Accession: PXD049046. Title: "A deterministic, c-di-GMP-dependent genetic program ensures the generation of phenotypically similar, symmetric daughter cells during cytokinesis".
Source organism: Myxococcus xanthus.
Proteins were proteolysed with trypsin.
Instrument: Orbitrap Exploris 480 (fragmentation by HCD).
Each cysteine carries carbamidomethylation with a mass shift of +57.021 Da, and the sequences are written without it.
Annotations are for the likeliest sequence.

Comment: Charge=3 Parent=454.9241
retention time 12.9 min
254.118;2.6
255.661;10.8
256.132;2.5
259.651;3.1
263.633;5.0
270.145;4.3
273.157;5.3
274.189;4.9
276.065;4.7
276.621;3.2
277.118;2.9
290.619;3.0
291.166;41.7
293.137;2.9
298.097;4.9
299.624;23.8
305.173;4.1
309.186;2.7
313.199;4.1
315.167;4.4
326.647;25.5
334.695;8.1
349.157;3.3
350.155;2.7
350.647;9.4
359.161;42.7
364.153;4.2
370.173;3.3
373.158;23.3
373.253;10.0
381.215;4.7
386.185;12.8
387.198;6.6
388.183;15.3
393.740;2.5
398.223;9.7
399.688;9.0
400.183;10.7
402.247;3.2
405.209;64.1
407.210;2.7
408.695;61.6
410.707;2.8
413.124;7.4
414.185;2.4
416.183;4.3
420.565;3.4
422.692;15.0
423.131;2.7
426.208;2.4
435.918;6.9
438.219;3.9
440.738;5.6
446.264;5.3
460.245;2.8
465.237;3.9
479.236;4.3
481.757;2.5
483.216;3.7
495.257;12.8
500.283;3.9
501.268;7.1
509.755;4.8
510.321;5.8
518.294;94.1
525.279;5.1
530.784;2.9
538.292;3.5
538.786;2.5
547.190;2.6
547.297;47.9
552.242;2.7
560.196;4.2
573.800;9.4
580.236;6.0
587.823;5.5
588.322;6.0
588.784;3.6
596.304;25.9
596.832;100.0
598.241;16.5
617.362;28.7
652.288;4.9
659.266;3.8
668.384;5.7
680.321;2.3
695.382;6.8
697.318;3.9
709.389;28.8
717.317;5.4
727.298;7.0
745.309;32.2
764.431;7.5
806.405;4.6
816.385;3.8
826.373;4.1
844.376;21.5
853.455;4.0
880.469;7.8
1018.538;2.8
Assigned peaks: [(255.66, "y_4++"), (274.19, "y_2"), (309.19, "b_4-H2O"), (313.20, "internal VGR"), (334.70, "y_6++"), (373.25, "y_3"), (398.22, "y_11+++"), (426.21, "internal GRPD"), (435.92, "y_12+++"), (440.74, "y_8++"), (510.32, "y_4"), (538.29, "y_10-H2O++"), (538.79, "y_10-NH3++"), (547.30, "y_10++"), (587.82, "y_11-H2O++"), (588.32, "y_11-NH3++"), (596.83, "y_11++"), (668.38, "y_6"), (695.38, "b_7"), (853.46, "b_9"), (880.47, "y_8"), (1018.54, "y_9-H2O")]
What it could be: {"GLVGRPDGTHVVR": "very strong"}
Mods: none
Formula: C58H99N21O17
Theoretical neutral mass: 1361.7528 Da
Precursor mass error: -1.7 ppm
Intensity explained: 24%
Bonds covered: 8 of 12
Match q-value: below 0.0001
Protein's organism: Myxococcus xanthus
Probable second peptide in the scan: GKHCDFVINSGK, 3+, precursor 454.56. Ions: y_3 291.17, y_4 405.21, b_4 483.22, y_5 518.29, b_5 598.24, y_6 617.36, b_6 745.31, y_7 764.43, b_7 844.38